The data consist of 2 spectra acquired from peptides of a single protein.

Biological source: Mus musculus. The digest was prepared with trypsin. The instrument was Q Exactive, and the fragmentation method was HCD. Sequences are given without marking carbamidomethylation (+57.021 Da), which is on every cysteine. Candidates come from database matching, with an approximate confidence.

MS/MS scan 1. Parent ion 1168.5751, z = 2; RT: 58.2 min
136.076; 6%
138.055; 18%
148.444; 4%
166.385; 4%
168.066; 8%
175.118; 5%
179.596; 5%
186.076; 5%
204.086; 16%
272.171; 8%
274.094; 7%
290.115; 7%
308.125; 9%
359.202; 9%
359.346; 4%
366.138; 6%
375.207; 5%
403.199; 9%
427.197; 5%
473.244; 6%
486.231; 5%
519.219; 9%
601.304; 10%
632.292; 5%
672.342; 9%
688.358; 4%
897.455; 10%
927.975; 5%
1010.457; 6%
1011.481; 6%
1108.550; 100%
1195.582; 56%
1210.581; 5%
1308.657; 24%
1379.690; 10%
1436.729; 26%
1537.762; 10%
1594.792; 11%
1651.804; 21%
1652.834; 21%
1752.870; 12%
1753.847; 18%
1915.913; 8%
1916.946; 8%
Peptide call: GYSLYTGGTGALSPGGPQAQNSPR (0.99)
Matched peaks:
y1: 175.12
y2: 272.17
y3: 359.20
y4: 473.24
y5: 601.30
y6: 672.34
y8: 897.46
y10: 1011.48
y11: 1108.55
y12: 1195.58
y13: 1308.66
y14: 1379.69
y15: 1436.73
y16: 1537.76
y17: 1594.79
y18: 1651.80
y19: 1752.87
y20: 1915.91
b3: 308.13
b3-18: 290.12
b4-18: 403.20
b11-18: 1010.46
b13-18: 1210.58
immonium Y: 136.08

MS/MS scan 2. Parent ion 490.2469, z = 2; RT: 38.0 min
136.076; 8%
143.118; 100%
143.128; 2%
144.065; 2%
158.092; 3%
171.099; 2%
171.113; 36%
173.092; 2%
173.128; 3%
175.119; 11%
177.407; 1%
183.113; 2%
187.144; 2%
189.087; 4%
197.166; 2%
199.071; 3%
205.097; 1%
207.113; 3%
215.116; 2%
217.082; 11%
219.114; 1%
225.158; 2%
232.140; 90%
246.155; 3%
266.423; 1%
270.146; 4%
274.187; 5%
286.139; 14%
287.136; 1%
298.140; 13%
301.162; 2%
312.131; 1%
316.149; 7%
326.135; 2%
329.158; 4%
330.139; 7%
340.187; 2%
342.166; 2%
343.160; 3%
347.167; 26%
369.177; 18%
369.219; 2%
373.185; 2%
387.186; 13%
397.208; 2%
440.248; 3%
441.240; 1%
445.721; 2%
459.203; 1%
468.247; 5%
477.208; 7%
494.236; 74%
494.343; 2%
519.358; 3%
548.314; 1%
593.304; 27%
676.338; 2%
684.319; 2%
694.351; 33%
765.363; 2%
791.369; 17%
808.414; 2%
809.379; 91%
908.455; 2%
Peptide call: AVDTVFN(+0.98)GR (0.99)
Matched peaks:
y1: 175.12
y2: 232.14
y3: 347.17
y4: 494.24
y5: 593.30
y6: 694.35
y7: 809.38
y8: 908.46
b2: 171.11
b3: 286.14
b4: 387.19
y1-17: 158.09
y2-17: 215.12
y3-18: 329.16
y3-17: 330.14
y4-17: 477.21
y6-18: 676.34
y7-18: 791.37
y8-18^2: 445.72
b4-18: 369.18
b5-18: 468.25
a2: 143.12
int(DT-28): 189.09
int(DT-18): 199.07
int(DT): 217.08
int(VDT-18): 298.14
int(VDT): 316.15

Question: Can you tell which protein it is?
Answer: EMILIN-1 (Emilin1, Q99K41).

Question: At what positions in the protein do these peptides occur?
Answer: GYSLYTGGTGALSPGGPQAQNSPR (28-51), AVDTVFNGR (215-223).

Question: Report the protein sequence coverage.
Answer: They cover 33 of 1017 residues (3%).